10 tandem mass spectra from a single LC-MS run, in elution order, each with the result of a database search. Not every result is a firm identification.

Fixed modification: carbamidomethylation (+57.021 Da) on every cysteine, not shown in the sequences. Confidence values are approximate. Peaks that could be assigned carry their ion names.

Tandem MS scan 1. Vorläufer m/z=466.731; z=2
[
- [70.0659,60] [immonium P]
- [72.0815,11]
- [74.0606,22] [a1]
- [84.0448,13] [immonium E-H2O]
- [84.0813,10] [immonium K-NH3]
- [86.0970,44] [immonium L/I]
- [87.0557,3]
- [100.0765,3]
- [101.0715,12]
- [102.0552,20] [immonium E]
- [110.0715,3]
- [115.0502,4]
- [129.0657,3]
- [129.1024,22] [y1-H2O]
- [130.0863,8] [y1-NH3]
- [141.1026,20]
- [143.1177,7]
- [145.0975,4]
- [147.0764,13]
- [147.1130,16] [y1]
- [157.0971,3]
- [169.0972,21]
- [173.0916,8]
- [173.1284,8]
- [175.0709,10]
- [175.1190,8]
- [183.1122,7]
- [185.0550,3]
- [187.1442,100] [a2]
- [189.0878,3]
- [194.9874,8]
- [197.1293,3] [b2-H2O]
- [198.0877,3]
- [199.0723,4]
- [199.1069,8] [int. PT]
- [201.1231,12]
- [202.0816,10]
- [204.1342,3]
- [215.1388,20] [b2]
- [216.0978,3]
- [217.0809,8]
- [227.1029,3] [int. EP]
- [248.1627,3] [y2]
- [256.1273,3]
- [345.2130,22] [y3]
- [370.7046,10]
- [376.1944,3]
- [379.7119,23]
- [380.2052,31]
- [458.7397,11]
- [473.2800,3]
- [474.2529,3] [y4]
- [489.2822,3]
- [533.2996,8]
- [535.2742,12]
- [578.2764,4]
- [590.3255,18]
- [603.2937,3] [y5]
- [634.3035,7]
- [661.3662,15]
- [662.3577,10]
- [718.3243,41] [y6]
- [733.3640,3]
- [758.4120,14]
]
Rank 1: TLDEEPTK, 99%
Modifications: none; Formula: C39H65N9O17; Explained intensity: 52%; Precursor neutral mass: 931.447 Da

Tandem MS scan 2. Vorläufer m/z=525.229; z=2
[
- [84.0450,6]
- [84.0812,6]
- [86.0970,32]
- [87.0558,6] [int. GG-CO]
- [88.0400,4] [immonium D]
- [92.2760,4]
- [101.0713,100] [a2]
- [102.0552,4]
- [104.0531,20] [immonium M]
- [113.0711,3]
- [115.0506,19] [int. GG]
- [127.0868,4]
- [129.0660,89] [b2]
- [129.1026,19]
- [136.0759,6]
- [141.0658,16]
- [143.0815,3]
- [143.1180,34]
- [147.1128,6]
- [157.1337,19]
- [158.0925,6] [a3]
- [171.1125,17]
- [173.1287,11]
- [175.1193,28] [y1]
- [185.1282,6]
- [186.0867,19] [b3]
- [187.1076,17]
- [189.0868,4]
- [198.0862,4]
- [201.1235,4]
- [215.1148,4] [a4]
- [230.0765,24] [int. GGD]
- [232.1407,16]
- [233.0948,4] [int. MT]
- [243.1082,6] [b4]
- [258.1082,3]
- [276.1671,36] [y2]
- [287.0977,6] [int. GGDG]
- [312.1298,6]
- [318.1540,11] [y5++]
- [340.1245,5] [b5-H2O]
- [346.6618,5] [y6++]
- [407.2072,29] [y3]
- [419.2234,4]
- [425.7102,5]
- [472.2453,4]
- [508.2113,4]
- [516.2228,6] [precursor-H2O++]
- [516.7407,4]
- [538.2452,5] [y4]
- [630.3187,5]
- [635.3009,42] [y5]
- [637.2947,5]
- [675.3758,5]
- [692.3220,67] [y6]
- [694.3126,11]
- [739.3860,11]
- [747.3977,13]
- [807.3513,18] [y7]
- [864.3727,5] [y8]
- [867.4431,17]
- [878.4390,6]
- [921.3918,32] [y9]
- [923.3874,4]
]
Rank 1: GAGGDGPMMTR, 99%
Modifications: none; Formula: C40H68N14O15S2; Explained intensity: 63%; Precursor neutral mass: 1048.443 Da

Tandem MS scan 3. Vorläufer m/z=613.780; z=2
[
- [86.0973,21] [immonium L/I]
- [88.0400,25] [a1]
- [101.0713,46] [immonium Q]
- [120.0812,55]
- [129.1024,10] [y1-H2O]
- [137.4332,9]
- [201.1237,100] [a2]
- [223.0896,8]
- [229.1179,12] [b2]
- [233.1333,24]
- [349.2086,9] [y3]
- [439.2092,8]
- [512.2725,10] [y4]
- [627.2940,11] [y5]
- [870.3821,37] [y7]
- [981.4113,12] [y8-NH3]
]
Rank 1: DLQNEDYTTK, 99%
Modifications: none; Formula: C51H79N13O22; Explained intensity: 74%; Precursor neutral mass: 1225.545 Da

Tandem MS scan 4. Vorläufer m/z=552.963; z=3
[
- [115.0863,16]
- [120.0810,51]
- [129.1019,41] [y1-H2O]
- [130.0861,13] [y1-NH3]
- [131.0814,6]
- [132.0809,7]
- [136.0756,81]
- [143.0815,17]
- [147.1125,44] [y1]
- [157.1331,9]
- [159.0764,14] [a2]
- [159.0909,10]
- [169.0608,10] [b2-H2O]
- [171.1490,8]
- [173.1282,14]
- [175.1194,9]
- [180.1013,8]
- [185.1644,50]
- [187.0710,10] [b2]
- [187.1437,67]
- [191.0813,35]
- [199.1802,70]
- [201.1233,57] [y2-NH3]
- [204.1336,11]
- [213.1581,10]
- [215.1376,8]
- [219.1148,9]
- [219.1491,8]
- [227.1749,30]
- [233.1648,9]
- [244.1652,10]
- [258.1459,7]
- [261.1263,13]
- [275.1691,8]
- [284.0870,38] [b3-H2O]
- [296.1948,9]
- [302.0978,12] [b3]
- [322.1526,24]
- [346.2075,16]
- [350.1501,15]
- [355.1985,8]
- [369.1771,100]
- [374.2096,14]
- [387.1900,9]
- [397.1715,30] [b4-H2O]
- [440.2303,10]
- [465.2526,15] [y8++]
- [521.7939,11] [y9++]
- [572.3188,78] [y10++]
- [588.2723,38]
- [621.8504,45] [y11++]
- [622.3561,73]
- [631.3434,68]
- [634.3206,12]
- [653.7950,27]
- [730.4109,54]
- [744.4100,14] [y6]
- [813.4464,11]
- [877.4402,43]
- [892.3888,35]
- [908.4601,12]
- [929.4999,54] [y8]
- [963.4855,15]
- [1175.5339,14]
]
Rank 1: EGDIVTIGQCRPLAK, 99%
Modifications: only the fixed ones; Formula: C70H121N21O23S; Explained intensity: 29%; Precursor neutral mass: 1655.867 Da

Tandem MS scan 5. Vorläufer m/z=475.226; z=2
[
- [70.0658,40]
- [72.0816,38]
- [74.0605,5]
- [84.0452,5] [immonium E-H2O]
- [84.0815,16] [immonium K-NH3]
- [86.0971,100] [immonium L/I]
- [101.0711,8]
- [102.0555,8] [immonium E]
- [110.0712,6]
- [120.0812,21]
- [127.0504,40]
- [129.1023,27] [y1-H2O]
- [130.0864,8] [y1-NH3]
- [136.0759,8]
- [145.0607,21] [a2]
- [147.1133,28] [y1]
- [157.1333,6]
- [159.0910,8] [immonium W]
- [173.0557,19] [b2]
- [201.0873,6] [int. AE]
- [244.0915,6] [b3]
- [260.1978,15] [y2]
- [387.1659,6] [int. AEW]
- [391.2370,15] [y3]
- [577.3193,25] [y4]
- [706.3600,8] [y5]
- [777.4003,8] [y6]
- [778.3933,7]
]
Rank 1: GDAEWMLK, 99%
Modifications: none; Formula: C42H64N10O13S; Explained intensity: 65%; Precursor neutral mass: 948.437 Da

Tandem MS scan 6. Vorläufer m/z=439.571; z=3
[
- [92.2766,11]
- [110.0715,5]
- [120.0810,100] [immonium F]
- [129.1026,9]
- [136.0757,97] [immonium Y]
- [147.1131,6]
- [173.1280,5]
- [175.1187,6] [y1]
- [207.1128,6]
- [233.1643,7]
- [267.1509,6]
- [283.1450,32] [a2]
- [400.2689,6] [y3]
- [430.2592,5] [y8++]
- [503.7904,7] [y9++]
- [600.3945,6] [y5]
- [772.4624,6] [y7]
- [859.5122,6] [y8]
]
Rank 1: YFFSTATVKPR, 99%
Modifications: none; Formula: C63H93N15O16; Explained intensity: 83%; Precursor neutral mass: 1315.691 Da

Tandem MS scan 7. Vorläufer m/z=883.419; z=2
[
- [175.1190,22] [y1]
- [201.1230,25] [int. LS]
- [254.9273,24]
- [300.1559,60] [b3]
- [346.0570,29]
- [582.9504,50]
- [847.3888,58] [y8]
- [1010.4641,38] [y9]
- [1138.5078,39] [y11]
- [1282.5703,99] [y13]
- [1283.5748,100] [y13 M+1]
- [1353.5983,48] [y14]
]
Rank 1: ADLLAGSGAYGGLSDQDR, 90%
Modifications: none; Formula: C73H116N22O29; Explained intensity: 83%; Precursor neutral mass: 1764.823 Da

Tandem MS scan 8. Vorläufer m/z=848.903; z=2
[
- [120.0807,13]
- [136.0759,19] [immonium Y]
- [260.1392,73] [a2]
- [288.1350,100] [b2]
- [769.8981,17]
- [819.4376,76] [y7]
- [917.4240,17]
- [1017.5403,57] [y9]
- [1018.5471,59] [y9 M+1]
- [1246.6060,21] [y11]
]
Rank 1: TWYDNPTPYGIQNK, 90%
Modifications: none; Formula: C78H109N19O24; Explained intensity: 90%; Precursor neutral mass: 1695.791 Da

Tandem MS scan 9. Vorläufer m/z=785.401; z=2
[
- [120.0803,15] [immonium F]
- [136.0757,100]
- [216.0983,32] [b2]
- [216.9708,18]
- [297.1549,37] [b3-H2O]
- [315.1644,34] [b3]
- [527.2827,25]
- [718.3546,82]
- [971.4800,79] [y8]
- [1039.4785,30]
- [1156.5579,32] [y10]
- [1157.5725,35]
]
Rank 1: QSVVNAENTFFSVK, 90%
Modifications: none; Formula: C70H108N18O23; Explained intensity: 44%; Precursor neutral mass: 1568.787 Da

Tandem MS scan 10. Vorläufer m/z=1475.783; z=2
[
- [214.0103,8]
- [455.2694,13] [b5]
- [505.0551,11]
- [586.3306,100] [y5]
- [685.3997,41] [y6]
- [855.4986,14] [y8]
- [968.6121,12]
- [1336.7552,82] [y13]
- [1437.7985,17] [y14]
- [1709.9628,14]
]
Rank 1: GVGQIICGTVEQGTLTPGDVIGIVPSNLR, 60% or another sequence or form, 40%
Precursor neutral mass: 2949.551 Da

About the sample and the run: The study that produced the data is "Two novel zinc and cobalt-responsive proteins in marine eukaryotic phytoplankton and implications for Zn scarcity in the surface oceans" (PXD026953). The sample: organism: Thalassiosira pseudonana; strain: CCMP1335; material: whole cells; treatment: zinc added (no cobalt); time: log phase; medium: EDTA-buffered trace metal seawater medium. The protease here was trypsin. The instrument in this experiment was Q Exactive.